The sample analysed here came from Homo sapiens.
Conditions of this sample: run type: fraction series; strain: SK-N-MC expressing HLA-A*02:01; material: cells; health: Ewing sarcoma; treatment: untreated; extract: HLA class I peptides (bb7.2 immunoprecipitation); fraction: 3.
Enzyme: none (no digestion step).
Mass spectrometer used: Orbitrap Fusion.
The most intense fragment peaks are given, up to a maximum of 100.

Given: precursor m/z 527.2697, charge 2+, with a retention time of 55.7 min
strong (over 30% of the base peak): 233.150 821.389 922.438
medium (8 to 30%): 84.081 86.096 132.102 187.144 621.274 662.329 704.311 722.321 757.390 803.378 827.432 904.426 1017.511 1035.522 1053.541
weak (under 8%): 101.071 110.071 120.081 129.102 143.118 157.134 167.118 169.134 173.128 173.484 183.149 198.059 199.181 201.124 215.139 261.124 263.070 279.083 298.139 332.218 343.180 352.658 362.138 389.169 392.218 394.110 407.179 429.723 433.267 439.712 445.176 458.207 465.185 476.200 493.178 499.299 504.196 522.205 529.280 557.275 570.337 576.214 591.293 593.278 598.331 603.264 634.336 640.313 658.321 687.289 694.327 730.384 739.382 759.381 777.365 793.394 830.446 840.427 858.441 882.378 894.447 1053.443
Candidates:
  KMM[Oxidation]DVTVTI - 0.55
  KM[Oxidation]MDVTVTI - 0.40
Ion assignments, taking the likeliest candidate: 132.102 [y1]; 233.150 [y2]; 332.218 [y3]; 433.267 [y4]; 407.179 [b3]; 522.205 [b4]; 621.274 [b5]; 722.321 [b6]; 821.389 [b7]; 922.438 [b8]; 215.139 [y2-H2O]; 343.180 [b3-CH4SO]; 389.169 [b3-H2O]; 458.207 [b4-CH4SO]; 504.196 [b4-H2O]; 557.275 [b5-CH4SO]; 603.264 [b5-H2O]; 658.321 [b6-CH4SO]; 704.311 [b6-H2O]; 352.658 [b6-H2O²⁺]; 757.390 [b7-CH4SO]; 803.378 [b7-H2O]; 858.441 [b8-CH4SO]; 904.426 [b8-H2O]; 593.278 [a5]; 694.327 [a6]; 793.394 [a7]; 894.447 [a8]; 173.128 [VT-CO internal]; 201.124 [VT internal]; 263.070 [M[Oxidation]D internal]; 279.083 [MM[Oxidation] internal]; 362.138 [M[Oxidation]DV internal]; 394.110 [MM[Oxidation]D internal]; 493.178 [MM[Oxidation]DV internal]; 84.081 [K-NH3 immonium]; 86.096 [L/I immonium]